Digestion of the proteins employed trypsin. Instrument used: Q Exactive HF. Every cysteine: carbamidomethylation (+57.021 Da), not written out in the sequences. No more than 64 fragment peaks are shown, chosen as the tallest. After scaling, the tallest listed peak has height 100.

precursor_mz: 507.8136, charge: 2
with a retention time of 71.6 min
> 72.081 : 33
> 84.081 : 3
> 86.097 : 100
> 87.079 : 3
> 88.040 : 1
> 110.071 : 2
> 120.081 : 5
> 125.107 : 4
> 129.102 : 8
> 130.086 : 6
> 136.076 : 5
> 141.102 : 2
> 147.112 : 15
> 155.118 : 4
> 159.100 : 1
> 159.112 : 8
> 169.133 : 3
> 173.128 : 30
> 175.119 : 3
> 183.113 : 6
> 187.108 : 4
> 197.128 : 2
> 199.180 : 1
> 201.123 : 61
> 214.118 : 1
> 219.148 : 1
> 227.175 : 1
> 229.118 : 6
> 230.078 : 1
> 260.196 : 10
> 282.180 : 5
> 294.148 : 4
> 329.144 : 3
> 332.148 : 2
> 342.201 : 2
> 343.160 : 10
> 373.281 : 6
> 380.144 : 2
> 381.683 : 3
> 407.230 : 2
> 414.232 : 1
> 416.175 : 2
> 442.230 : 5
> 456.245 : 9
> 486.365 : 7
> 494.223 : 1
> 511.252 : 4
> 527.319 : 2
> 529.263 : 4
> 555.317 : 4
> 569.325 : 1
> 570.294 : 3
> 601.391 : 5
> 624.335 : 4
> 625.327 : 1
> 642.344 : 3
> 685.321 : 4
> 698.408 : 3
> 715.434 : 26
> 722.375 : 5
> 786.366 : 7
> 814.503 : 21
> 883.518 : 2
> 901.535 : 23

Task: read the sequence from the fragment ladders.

Precursor record: m/z 507.8136 | charge 2+ | neutral mass 1013.613 Da.

The y ions, taken from the C-terminus, build up from water plus a proton (19.018):
y1 147.112: +128.094 = K
y2 260.196: +113.084 = L/I
y3 373.281: +113.085 = L/I
y4 486.365: +113.084 = L/I
y5 601.391: +115.026 = D
y6 715.434: +114.043 = N
y7 814.503: +99.069 = V
y8 901.535: +87.032 = S
Gap between the last y ion and the whole peptide (MH+): 113.08 = L/I

The b series goes from the N-terminus, and its starting value is a proton (1.007):
b2 201.123: +200.116 = perhaps L/I + S, or T + V (order unknown)
b4 414.232: +213.109 = perhaps G + R, or N + V (order unknown)
b5 529.263: +115.031 = D
b6 642.344: +113.081 = L/I
Subtracting water and the last b ion from MH+: 354.27 = an unread stretch

Record: peptide LSVNDLIIK, matched; mass 1013.612 Da, calculated. Caveat: nothing in these steps tells L from I.

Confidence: confident, 99%
Marked peaks: 72.081 immonium V | 84.081 immonium K-NH3 | 86.097 immonium L/I | 88.040 immonium D | 129.102 y1-H2O | 130.086 y1-NH3 | 147.112 y1 | 159.112 internal SV-CO | 173.128 a2 | 183.113 b2-H2O | 187.108 internal SV | 199.180 internal LI-CO | 201.123 b2 | 214.118 internal VN | 227.175 internal LI | 229.118 internal DL | 230.078 internal ND | 260.196 y2 | 282.180 b3-H2O | 329.144 internal VND | 342.201 internal DLI | 343.160 internal NDL | 373.281 y3 | 414.232 b4 | 416.175 internal SVND | 442.230 internal VNDL | 456.245 internal NDLI | 486.365 y4 | 511.252 b5-H2O | 529.263 b5 | 601.391 y5 | 624.335 b6-H2O | 642.344 b6 | 698.408 y6-NH3 | 715.434 y6 | 814.503 y7 | 883.518 y8-H2O | 901.535 y8